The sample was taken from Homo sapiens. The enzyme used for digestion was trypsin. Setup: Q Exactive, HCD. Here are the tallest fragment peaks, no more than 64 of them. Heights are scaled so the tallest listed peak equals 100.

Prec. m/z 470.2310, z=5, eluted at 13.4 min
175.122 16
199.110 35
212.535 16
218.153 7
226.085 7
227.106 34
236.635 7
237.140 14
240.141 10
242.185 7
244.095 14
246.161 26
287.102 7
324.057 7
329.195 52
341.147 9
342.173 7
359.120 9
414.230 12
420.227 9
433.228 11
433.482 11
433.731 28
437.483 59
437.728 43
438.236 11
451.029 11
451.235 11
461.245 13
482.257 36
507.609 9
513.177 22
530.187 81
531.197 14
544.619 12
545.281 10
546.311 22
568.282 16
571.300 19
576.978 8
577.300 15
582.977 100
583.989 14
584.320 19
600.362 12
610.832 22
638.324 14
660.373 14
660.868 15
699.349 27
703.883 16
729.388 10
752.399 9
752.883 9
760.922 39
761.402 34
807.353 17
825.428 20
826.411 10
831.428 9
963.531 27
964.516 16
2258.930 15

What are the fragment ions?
{"175.122": "y1 +R", "246.161": "y2 +A", "236.635": "y4^2 +PE", "600.362": "y5 +K", "729.388": "y6 +E", "433.731": "y7^2 +H", "963.531": "y8 +P", "482.257": "y8^2", "546.311": "y9^2 +K", "610.832": "y10^2 +E", "660.373": "y11^2 +V", "703.883": "y12^2 +S", "507.609": "y13^3 +N", "825.428": "y14^2 +E", "582.977": "y15^3 +P", "244.095": "b2 +NE", "359.120": "b3 +D", "530.187": "b5 +NG", "752.399": "y13-17^2", "226.085": "b2-18", "287.102": "DNG internal"}

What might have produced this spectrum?
NEDNGAPENSVEKPHEKPEAR [almost certain, 99%]

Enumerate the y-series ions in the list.
y1, y2, y4, y5, y6, y7, y8, y9, y10, y11, y12, y13, y14 and y15.

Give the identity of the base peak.
Identity of m/z 582.977: y15^3 - the last 15 residues (PENSVEKPHEKPEAR), charge 3+.

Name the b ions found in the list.
b2, b3 and b5.

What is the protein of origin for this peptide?
La-related protein 4 (LARP4, Q71RC2), residues 651 to 671.